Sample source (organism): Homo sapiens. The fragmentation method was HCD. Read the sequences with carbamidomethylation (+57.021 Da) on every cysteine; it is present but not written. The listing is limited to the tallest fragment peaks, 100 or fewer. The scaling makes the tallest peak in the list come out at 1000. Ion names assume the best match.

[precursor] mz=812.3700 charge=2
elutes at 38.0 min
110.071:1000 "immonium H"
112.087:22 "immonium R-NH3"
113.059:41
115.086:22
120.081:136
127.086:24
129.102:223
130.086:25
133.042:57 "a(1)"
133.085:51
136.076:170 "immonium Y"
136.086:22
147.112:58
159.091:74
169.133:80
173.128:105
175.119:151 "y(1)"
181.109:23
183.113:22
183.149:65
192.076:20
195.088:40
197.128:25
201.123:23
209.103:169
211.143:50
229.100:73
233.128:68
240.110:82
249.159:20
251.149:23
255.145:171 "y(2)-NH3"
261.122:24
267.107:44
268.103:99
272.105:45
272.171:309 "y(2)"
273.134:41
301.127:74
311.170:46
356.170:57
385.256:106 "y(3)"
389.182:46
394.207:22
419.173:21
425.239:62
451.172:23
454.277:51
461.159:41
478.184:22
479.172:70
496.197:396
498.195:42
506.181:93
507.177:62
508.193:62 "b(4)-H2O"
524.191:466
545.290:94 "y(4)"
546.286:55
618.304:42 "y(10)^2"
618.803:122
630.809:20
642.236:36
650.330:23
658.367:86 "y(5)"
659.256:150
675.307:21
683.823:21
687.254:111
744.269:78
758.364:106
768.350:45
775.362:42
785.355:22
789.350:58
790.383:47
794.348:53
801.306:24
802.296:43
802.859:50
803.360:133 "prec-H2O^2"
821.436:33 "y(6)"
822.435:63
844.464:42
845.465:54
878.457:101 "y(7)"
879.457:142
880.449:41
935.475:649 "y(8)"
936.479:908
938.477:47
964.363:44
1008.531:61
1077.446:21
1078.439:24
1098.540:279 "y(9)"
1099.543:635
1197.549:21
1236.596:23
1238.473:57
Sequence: CIN[+0.9840]HYGGYLCLPR [very strong, 98%]
Modifications: deamidation on N3
Elemental formula: C71H106N20O20S2
Error: -4.9 ppm
Explained intensity: 34%
Backbone bonds with an ion: 10 of 12
Protein: EGF-containing fibulin-like extracellular matrix protein 2 (EFEMP2, O95967)
Residues: 71-83
Neutral mass: 1622.725 Da